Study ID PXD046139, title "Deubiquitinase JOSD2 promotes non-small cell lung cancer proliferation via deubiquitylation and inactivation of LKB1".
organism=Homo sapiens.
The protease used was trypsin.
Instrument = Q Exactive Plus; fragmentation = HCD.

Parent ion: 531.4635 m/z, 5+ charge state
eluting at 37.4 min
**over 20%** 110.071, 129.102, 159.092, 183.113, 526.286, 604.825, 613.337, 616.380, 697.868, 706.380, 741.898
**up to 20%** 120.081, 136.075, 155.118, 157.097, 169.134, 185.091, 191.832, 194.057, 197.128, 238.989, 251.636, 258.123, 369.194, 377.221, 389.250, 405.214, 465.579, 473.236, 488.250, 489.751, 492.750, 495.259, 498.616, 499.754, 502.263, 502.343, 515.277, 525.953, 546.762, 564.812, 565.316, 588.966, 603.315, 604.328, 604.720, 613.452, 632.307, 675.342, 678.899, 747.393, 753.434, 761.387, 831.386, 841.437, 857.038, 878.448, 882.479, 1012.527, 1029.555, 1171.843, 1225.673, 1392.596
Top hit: KEMITMLHYDLLHHPYEPSGNK (prob. 60%) / none of these (prob. 40%)
Neutral mass: 2652.281 Da
Fragment ions: immonium H 110.071, y1-H2O 129.102, immonium Y 136.075, b4²⁺ 251.636, y4 405.214, b8²⁺ 492.750, b4 502.263, b5 603.315